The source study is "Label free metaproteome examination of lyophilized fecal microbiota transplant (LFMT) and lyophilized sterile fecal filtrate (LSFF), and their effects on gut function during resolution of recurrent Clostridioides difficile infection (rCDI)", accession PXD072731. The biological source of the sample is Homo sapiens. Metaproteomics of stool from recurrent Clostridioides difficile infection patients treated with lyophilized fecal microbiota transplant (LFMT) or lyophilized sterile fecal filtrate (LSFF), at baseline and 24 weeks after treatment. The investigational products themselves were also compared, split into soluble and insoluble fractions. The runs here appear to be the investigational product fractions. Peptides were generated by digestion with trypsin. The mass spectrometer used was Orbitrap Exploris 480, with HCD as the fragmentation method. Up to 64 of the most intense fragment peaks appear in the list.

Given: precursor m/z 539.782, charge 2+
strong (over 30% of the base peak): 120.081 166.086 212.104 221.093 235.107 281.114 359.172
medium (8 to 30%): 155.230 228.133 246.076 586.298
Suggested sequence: LNPNFLVDF
Est. probability: 0.99
Modifications: none
Elemental formula: C52H75N11O14
Monoisotopic mass: 1077.5495 Da
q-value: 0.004
Specificity: one end was not made by the enzyme
Peak labels: 120.08 (imm. F) | 166.09 (y1) | 212.10 (internal NP) | 228.13 (b2) | 281.11 (y2) | 359.17 (internal PNF) | 586.30 (b5)